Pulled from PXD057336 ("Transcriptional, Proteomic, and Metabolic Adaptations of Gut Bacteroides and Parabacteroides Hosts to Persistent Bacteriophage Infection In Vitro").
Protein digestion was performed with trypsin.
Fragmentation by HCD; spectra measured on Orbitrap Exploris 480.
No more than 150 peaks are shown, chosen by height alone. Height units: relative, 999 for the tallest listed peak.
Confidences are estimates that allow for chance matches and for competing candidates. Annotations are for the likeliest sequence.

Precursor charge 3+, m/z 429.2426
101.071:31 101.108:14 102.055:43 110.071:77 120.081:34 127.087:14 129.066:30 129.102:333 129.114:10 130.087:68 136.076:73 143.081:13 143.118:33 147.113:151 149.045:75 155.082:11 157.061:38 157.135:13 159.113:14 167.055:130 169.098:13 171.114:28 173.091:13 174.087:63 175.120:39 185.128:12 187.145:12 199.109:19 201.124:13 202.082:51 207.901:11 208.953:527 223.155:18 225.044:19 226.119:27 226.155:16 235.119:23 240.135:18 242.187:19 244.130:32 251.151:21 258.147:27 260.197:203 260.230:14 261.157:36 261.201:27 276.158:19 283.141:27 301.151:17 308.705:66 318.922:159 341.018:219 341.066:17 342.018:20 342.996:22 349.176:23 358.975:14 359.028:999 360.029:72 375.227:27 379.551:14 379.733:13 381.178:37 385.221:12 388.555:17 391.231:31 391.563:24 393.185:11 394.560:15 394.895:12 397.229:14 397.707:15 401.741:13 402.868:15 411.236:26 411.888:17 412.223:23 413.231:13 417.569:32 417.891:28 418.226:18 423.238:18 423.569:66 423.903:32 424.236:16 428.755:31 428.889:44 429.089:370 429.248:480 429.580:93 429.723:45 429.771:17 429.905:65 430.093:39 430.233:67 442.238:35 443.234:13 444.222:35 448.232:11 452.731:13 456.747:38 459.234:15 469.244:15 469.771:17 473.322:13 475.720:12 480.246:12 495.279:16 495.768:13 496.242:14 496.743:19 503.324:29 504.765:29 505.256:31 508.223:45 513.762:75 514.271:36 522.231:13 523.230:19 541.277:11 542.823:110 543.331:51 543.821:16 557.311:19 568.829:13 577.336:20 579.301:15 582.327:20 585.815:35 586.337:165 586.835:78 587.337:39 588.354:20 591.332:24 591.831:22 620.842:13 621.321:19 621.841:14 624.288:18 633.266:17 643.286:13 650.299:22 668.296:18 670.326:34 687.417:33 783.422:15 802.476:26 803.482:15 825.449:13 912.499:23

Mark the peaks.
y1-H2O = 129.102, y2 = 260.197, y11²⁺ = 586.337, y1 = 147.113, y10²⁺ = 542.823, y11²⁺ 13C = 586.835, b10²⁺ = 513.762, y1-NH3 = 130.087, y5²⁺ = 308.705, p-NH3³⁺ = 423.569, a2 = 174.087, b2 = 202.082, Imm-E = 102.055, y11²⁺ 13C2 = 587.337, b7 = 670.326, p-NH3³⁺ 13C = 423.903, y11³⁺ = 391.231, b10-NH3²⁺ = 505.256, b10-H2O²⁺ = 504.765, y4 = 503.324, y2 13C = 261.201, y3 = 375.227, y7 = 802.476, y11³⁺ 13C = 391.563, y11-H2O²⁺ = 577.336, y2-H2O = 242.187, p-H2O³⁺ = 423.238, p-NH3³⁺ 13C2 = 424.236, y7 13C = 803.482, Imm-K = 101.108, y7²⁺ = 401.741, b6 = 541.277

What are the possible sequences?
NSGPKGEIKDLK
Assignment confidence: strong